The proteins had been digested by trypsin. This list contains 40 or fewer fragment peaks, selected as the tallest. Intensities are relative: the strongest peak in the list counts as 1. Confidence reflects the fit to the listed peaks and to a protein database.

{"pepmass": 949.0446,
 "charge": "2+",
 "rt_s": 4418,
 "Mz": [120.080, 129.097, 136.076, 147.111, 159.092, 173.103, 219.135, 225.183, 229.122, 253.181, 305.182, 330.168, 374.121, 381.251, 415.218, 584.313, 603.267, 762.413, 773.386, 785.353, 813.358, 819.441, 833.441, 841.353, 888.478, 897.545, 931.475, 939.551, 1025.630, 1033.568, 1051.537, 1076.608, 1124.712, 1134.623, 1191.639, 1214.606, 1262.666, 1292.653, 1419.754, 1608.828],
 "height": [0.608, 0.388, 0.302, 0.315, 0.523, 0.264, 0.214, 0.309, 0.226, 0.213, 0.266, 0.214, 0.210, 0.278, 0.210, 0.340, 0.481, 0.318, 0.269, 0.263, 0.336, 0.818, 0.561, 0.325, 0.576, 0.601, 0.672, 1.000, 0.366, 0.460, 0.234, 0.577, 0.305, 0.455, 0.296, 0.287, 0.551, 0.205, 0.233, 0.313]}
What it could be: {"TAEIMNLVKPIIDNVVK": "90%"}
PTMs: none | Intensity explained: 13% | Bonds covered: 5 of 16 | Neutral mass: 1896.075 Da
Marked peaks: 147.11 is y(1), 897.55 is y(8), 1025.63 is y(9), 1124.71 is y(10), 415.22 is b(4), 773.39 is b(7)
Further peaks fit a co-eluting peptide: IDTFGDLTTIGGAMVVTGK (2+), giving 305.18 is y(3), 330.17 is b(3), 762.41 is y(8), 819.44 is y(9), 1033.57 is y(11), 1134.62 is y(12), 1419.75 is y(15)